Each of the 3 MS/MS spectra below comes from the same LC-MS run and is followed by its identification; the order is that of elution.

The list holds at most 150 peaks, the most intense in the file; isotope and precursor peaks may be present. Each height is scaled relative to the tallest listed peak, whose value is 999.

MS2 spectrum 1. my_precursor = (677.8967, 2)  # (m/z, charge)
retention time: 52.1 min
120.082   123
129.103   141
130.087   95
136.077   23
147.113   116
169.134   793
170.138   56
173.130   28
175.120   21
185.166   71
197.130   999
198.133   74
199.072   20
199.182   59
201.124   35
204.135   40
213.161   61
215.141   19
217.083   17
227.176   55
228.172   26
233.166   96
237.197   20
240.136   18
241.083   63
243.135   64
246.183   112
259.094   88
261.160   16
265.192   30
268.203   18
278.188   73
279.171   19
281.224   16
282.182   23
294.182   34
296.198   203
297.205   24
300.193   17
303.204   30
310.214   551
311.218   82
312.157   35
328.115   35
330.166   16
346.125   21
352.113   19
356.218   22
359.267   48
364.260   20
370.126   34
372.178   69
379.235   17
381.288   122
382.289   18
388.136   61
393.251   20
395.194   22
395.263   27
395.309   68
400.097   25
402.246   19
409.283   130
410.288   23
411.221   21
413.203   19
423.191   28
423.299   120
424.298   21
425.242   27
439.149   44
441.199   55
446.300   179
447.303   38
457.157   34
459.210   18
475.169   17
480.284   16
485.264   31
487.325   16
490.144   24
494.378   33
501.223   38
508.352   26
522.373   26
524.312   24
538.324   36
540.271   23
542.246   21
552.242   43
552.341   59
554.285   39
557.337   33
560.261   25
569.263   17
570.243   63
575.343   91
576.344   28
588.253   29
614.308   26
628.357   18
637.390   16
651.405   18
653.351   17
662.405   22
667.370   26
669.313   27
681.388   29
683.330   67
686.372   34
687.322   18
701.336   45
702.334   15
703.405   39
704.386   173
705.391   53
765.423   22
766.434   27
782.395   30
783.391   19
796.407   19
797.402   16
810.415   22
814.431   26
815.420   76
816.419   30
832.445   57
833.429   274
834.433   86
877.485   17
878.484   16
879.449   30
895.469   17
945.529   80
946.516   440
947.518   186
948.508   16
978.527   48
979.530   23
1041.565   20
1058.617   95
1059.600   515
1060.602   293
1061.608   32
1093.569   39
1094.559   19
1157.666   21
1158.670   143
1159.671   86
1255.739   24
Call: VPVLLEEQ(+0.98)SIVK
Confidence in the match: 0.99
Species: Homo sapiens
Measured neutral mass: 1353.779 Da
Assignments:
147.113  y1
246.183  y2
359.267  y3
446.300  y4
575.343  y5
704.386  y6
833.429  y7
946.516  y8
1059.600  y9
1158.670  y10
197.130  b2
296.198  b3
409.283  b4
522.373  b5
651.405  b6
129.103  y1-H2O
130.087  y1-NH3
228.172  y2-H2O
557.337  y5-H2O
686.372  y6-H2O
815.420  y7-H2O
278.188  b3-H2O
978.527  b9-H2O
169.134  a2
268.203  a3
381.288  a4
173.130  int. SI-CO
185.166  int. VL-CO
199.072  int. Q(+0.98)S-H2O
199.182  int. LL-CO
201.124  int. SI
213.161  int. VL
215.141  int. LE-CO
217.083  int. Q(+0.98)S
227.176  int. LL
241.083  int. EE-H2O
243.135  int. LE
259.094  int. EE
282.182  int. SIV-H2O
300.193  int. SIV
310.214  int. PVL
312.157  int. Q(+0.98)SI-H2O
328.115  int. EQ(+0.98)S-H2O
330.166  int. Q(+0.98)SI
346.125  int. EQ(+0.98)S
356.218  int. LLE
370.126  int. EEQ(+0.98)-H2O
372.178  int. LEE
388.136  int. EEQ(+0.98)
423.299  int. PVLL
459.210  int. EQ(+0.98)SI
475.169  int. EEQ(+0.98)S
485.264  int. LLEE
501.223  int. LEEQ(+0.98)
552.341  int. PVLLE
681.388  int. PVLLEE
170.138  a2 isotope
198.133  b2 isotope
297.205  b3 isotope
311.218  int. PVL isotope
382.289  a4 isotope
410.288  b4 isotope
447.303  y4 isotope
576.344  y5 isotope
705.391  y6 isotope
816.419  y7-H2O isotope
834.433  y7 isotope
947.518  y8 isotope
979.530  b9-H2O isotope
1060.602  y9 isotope
1061.608  y9 2nd isotope
1159.671  y10 isotope

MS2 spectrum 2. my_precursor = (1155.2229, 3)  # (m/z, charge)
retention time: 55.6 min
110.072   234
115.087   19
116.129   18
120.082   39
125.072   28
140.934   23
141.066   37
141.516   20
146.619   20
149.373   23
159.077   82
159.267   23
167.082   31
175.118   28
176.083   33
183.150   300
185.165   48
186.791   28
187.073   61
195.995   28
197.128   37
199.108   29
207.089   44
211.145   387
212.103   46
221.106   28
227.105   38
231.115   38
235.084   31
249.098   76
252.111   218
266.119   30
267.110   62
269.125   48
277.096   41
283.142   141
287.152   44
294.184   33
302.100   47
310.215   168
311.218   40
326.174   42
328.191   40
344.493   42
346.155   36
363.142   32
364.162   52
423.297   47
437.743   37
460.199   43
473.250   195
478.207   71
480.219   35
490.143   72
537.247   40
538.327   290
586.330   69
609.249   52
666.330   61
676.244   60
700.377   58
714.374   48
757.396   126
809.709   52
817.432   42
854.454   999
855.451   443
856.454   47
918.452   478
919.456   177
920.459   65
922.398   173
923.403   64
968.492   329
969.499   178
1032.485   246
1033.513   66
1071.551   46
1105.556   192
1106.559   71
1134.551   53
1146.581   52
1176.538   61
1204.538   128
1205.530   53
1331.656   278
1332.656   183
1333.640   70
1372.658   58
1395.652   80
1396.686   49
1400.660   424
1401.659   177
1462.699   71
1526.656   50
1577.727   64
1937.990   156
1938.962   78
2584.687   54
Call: DADSTEFRPNAPVPLVIDMPEHNPGNLGGTM(+15.99)R
Confidence in the match: 0.90
Species: Homo sapiens
Measured neutral mass: 3462.647 Da
Assignments:
175.118  y1
212.103  y3^2+
480.219  y4
537.247  y5
269.125  y5^2+
918.452  y9
1032.485  y10
1395.652  y13
1526.656  y14
187.073  b2
302.100  b3
922.398  b8
1204.538  b11
1400.660  b13
1937.990  b18
473.250  y5-CH4SO
586.330  y6-CH4SO
700.377  y7-CH4SO
757.396  y8-CH4SO
854.454  y9-CH4SO
968.492  y10-CH4SO
1105.556  y11-CH4SO
1331.656  y13-CH4SO
1462.699  y14-CH4SO
1577.727  y15-CH4SO
159.077  a2
1176.538  a11
1372.658  a13
283.142  int. PNA
294.184  int. PVP
310.215  int. VPL
328.191  int. VID
346.155  int. PEH-H2O
364.162  int. PEH
423.297  int. PLVI
478.207  int. PEHN
538.327  int. PLVID
110.072  H immonium
120.082  F immonium
311.218  int. VPL isotope
855.451  y9-CH4SO isotope
856.454  y9-CH4SO 2nd isotope
919.456  y9 isotope
920.459  y9 2nd isotope
923.403  b8 isotope
969.499  y10-CH4SO isotope
1106.559  y11-CH4SO isotope
1332.656  y13-CH4SO isotope
1401.659  b13 isotope

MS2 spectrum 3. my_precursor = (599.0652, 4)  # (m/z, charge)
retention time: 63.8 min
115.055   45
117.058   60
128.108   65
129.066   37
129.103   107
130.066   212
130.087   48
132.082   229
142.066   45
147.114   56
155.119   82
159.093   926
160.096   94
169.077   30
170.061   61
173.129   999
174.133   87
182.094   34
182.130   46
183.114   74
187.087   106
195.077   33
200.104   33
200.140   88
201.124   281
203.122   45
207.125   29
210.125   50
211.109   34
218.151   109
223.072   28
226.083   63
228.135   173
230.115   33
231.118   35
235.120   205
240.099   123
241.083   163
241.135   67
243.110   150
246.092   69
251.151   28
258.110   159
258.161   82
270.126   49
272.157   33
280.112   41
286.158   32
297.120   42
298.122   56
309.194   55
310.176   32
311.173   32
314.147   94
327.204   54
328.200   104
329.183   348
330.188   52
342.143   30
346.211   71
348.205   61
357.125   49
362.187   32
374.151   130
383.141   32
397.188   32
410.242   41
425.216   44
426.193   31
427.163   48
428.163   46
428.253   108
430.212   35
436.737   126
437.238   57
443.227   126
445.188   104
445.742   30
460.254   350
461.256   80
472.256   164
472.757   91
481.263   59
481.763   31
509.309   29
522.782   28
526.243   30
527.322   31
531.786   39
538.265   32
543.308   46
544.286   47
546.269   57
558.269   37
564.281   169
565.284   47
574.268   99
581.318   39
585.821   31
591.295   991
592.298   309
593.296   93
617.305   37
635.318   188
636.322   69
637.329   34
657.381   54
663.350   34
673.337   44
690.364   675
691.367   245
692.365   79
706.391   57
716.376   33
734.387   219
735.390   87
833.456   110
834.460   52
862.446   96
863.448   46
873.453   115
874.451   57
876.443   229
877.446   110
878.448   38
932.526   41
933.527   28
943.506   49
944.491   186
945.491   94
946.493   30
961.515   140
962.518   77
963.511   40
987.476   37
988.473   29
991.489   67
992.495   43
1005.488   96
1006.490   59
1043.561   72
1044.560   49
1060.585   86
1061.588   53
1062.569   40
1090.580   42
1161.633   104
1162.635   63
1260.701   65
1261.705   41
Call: TVQVVPHITDAVQEWVMNQAK
Confidence in the match: 0.99
Species: Homo sapiens
Measured neutral mass: 2392.232 Da
Assignments:
147.114  y1
218.151  y2
346.211  y3
460.254  y4
591.295  y5
690.364  y6
876.443  y7
1005.488  y8
201.124  b2
329.183  b3
428.253  b4
527.322  b5
1161.633  b11
581.318  b11^2+
1260.701  b12
129.103  y1-H2O
130.087  y1-NH3
200.140  y2-H2O
328.200  y3-H2O
443.227  y4-NH3
574.268  y5-NH3
673.337  y6-NH3
430.212  y7-NH3^2+
987.476  y8-H2O
558.269  y9-H2O^2+
183.114  b2-H2O
311.173  b3-H2O
410.242  b4-H2O
509.309  b5-H2O
173.129  a2
200.104  int. QA
203.122  int. VM-CO
207.125  int. PH-CO
228.135  int. VQ
230.115  int. QE-CO
231.118  int. VM
235.120  int. PH
240.099  int. QE-H2O
243.110  int. NQ
246.092  int. MN
251.151  int. HI
258.110  int. QE
258.161  int. WV-CO
286.158  int. WV
314.147  int. NQA
327.204  int. VQV
348.205  int. PHI
374.151  int. MNQ
445.188  int. MNQA
564.281  int. PHITD
635.318  int. PHITDA
159.093  W immonium
160.096  W immonium isotope
174.133  a2 isotope
330.188  b3 isotope
461.256  y4 isotope
565.284  int. PHITD isotope
592.298  y5 isotope
593.296  y5 2nd isotope
636.322  int. PHITDA isotope
637.329  int. PHITDA 2nd isotope
691.367  y6 isotope
692.365  y6 2nd isotope
877.446  y7 isotope
878.448  y7 2nd isotope
988.473  y8-H2O isotope
1006.490  y8 isotope
1162.635  b11 isotope
1261.705  b12 isotope

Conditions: Sample: Homo sapiens. Peptides were generated by digestion with trypsin. Precursor fragmentation: HCD.